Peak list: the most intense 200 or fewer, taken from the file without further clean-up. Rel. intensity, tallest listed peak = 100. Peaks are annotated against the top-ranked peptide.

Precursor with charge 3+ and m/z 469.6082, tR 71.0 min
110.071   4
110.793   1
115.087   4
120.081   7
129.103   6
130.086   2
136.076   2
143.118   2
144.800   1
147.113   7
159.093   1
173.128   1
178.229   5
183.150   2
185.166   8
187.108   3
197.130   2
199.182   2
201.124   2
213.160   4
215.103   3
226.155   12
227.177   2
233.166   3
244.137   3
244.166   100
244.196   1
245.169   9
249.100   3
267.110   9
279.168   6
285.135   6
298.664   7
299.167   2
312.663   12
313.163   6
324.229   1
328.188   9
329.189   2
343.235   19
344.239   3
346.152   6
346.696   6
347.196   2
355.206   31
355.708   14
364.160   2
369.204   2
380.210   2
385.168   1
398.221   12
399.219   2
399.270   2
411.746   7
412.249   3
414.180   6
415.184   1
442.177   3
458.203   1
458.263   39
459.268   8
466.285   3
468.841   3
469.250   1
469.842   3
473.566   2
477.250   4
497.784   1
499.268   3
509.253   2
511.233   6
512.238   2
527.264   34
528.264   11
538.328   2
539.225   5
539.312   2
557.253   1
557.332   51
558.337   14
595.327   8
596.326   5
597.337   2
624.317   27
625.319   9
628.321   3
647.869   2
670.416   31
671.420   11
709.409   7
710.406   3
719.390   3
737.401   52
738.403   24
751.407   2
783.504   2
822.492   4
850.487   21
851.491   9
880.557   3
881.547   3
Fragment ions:
Imm-H 110.07
Imm-F 120.08
y1-H2O 129.10
y1-NH3 130.09
y1 147.11
internal LV-CO 185.17
internal VD-CO 187.11
internal VP 197.13
internal LL-CO 199.18
internal LV 213.16
internal VD 215.10
y2-H2O 226.16
internal LL 227.18
a2 233.17
y2 244.17
y2 M+1 245.17
internal HE-H2O 249.10
internal HE 267.11
y5++ 279.17
internal FH 285.14
b5++ 312.66
b5++ M+1 313.16
internal PLL 324.23
internal LVD 328.19
internal LVD M+1 329.19
y3 343.24
y3 M+1 344.24
internal HEP-H2O 346.15
internal HEP 364.16
b6++ 369.20
b3-H2O 380.21
b3 398.22
internal FHE 414.18
internal FHE M+1 415.18
y4 458.26
y4 M+1 459.27
internal HEPL 477.25
a4 499.27
b4-H2O 509.25
internal FHEP 511.23
internal FHEP M+1 512.24
b4 527.26
b4 M+1 528.26
internal PLLVD 538.33
y5 557.33
y5 M+1 558.34
a5 596.33
b5 624.32
b5 M+1 625.32
y6 670.42
y6 M+1 671.42
a6 709.41
a6 M+1 710.41
b6-H2O 719.39
b6 737.40
b6 M+1 738.40
y7 783.50
a7 822.49
b7 850.49
b7 M+1 851.49
y8 880.56
Putative peptide: LFHEPLLVDVPK - very strong, 99%
PTMs: none; Calculated mass: 1405.7969 Da; Intensity explained: 82%; Bonds covered: 9 of 11; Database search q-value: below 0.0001; Order not fixed by the main ion series: L1-H3

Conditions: Digestion: trypsin. Fragment spectra were generated by HCD and measured on Orbitrap Fusion Lumos.